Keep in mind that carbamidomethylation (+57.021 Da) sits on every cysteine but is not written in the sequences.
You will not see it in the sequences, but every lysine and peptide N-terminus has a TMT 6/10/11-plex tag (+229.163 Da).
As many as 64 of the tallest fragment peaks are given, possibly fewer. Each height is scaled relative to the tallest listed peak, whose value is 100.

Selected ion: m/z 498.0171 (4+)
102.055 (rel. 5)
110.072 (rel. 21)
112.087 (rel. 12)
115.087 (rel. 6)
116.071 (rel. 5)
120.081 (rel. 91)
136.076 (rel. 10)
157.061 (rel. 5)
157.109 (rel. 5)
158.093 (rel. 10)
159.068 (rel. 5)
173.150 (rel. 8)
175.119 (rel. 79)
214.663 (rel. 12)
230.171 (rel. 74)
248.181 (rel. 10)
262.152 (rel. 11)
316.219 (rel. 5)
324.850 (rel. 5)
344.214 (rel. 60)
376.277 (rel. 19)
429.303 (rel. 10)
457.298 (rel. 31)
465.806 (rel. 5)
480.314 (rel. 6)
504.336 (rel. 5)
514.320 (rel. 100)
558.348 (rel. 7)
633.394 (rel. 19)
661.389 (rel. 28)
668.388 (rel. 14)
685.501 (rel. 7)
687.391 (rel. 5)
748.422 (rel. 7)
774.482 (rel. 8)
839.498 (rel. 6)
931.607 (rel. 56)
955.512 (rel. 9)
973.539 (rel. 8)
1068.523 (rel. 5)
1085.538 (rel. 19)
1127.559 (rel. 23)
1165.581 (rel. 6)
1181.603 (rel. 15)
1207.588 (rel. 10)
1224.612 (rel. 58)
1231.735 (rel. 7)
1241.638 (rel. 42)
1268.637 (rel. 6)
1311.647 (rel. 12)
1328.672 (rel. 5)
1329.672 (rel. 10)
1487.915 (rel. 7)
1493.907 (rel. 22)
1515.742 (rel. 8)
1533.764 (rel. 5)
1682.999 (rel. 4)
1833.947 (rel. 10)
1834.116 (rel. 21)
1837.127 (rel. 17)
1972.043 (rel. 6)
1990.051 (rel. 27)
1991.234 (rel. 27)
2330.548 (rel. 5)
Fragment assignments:
175.119 → y1 +R
558.348 → y4 +NIR
687.391 → y5 +E
324.850 → y7+++ +RE
1241.638 → y10 +PGD
1328.672 → y11 +S
344.214 → b1 +N
457.298 → b2 +L
514.320 → b3 +G
661.389 → b4 +F
748.422 → b5 +S
157.109 → y1-H2O
158.093 → y1-NH3
955.512 → y7-NH3
1127.559 → y9-NH3
1224.612 → y10-NH3
1311.647 → y11-NH3
1515.742 → y13-NH3
316.219 → a1
429.303 → a2
633.394 → a4
102.055 → immonium E
112.087 → immonium R-NH3
120.081 → immonium F
230.171 → whole tag
Ranking:
* NLGFSPGDREENIRR (secure, 99%)
Modifications: only the fixed ones; Theoretical neutral mass: 1988.0391 Da; Share of listed intensity explained: 61%; Bonds covered: 9 of 14; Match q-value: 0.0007; From protein: Bifunctional 3'-phosphoadenosine 5'-phosphosulfate synthase 2 (PAPSS2, O95340); Protein positions: 88-102; Neutral mass: 1988.039 Da; Residues whose order the peaks leave open: P6-D8, R9-E10, N12-R14

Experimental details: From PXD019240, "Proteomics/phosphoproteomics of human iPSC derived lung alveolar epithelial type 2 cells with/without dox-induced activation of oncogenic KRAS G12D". Source organism: Homo sapiens. The sample: strain: iPSC line with NKX2-1 GFP and SFTPC tdTomato reporters; material: iPSC-derived alveolar epithelial type 2 cells; genotype: doxycycline-inducible KRAS G12D in AAVS1; extract: whole proteome; tmt mix: doxycycline vs vehicle. Digestion was done with trypsin. The experiment used Q Exactive HF-X as its mass spectrometer. Multiply charged fragments may be listed at their singly charged m/z, since the data were charge-deconvoluted.